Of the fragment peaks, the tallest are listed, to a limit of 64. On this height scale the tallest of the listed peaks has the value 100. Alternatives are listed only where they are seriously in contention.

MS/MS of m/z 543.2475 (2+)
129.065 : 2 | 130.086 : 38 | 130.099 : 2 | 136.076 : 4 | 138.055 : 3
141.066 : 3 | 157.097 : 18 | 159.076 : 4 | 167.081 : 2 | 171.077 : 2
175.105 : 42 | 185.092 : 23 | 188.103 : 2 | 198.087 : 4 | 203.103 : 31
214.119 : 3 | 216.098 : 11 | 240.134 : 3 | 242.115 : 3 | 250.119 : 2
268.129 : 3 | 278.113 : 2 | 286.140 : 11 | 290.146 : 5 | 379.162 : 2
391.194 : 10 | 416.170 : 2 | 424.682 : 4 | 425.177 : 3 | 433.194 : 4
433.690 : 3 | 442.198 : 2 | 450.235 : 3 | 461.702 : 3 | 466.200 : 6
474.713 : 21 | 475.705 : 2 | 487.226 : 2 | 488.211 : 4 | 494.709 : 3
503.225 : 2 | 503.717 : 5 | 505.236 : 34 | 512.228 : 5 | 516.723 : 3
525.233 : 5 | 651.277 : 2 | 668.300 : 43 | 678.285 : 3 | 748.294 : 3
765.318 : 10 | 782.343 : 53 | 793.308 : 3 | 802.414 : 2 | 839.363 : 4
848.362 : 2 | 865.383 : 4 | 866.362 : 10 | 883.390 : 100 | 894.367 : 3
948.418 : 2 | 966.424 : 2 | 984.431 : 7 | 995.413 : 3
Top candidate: TTTNYNTDR (0.99)
PTMs: none; Chemical formula: C43H68N14O19; Monoisotopic mass: 1084.4785 Da; Error: +1.8 ppm; Explained intensity: 71%; Bonds covered: 7 of 8; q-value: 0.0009; Protein: Uncharacterized protein (RvY_12594-1, A0A1D1VK14); Measured neutral mass: 1084.480 Da; Order taken from the database: D8-R9
Fragment assignments: 136.076 -> imm(Y), 175.105 -> a2, 185.092 -> b2-H2O, 188.103 -> internal TN-CO, 198.087 -> internal TN-H2O, 203.103 -> b2, 216.098 -> internal TN, 250.119 -> internal NY-CO, 278.113 -> internal NY, 286.140 -> b3-H2O, 290.146 -> y2, 379.162 -> internal TNY, 391.194 -> y3, 433.194 -> y7-H2O^2+, 433.690 -> y7-NH3^2+, 442.198 -> y7^2+, 487.226 -> y4-H2O, 488.211 -> y4-NH3, 505.236 -> y4, 651.277 -> y5-NH3, 668.300 -> y5, 765.318 -> y6-NH3, 782.343 -> y6, 865.383 -> y7-H2O, 866.362 -> y7-NH3, 883.390 -> y7, 966.424 -> y8-H2O, 984.431 -> y8

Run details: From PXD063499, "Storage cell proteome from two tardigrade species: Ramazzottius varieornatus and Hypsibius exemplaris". Species listed for the study: Ramazzottius varieornatus and Hypsibius exemplaris. Experimental condition: material: storage cells; treatment: starved 48 h. enzyme=trypsin. MS/MS on Orbitrap Exploris 480, fragmentation by HCD.